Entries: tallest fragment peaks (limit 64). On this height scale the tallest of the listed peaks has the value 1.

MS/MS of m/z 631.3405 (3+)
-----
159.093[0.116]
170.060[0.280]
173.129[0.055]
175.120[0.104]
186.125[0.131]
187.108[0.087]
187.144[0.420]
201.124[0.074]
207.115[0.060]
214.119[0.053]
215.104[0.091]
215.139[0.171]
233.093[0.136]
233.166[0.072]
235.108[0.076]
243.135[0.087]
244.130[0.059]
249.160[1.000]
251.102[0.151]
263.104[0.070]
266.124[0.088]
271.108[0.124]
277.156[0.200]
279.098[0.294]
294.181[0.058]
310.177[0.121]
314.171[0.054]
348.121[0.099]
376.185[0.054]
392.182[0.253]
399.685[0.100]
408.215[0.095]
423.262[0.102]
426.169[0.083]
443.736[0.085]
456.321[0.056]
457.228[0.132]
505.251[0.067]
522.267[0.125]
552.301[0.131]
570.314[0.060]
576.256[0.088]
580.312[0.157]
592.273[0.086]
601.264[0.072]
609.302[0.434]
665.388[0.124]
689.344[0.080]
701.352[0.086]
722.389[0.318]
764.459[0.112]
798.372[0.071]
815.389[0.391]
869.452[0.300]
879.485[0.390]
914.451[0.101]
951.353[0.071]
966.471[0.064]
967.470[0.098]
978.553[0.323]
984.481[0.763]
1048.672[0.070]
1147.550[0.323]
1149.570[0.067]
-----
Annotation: 310.177 [y2]; 423.262 [y3]; 552.301 [y4]; 665.388 [y5]; 764.459 [y6]; 879.485 [y7]; 978.553 [y8]; 215.139 [b2]; 701.352 [b6]; 815.389 [b7]; 914.451 [b8]; 798.372 [b7-NH3]; 399.685 [b7-NH3++]; 187.144 [a2]; 314.171 [internal VVD]; 457.228 [internal DVIE]
Candidate: TLDKENNVVDVIELYK
Match probability: 0.99
Modified residues: none
Precursor error: +3.1 ppm
Explained intensity: 28%
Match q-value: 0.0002
Residues whose order the peaks leave open: T1-L2, D3-N6, Y15-K16
Probably co-isolated: IYDFLSNNFK/2 at m/z 630.82, with 277.156 [b2]; 294.181 [y2]; 392.182 [b3]; 522.267 [y4]; 609.302 [y5]; 722.389 [y6]; 869.452 [y7]; 984.481 [y8]; 1147.550 [y9]

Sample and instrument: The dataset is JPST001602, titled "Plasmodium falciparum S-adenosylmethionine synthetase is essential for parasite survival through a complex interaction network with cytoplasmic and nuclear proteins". Experimental condition: organism: Plasmodium falciparum; strain: NF54; extract: streptavidin pull-down of biotinylated proteins; method: nanoLC-MS/MS Orbitrap Exploris 480 DDA positive mode. Digested with trypsin. Peptide fragmentation: HCD.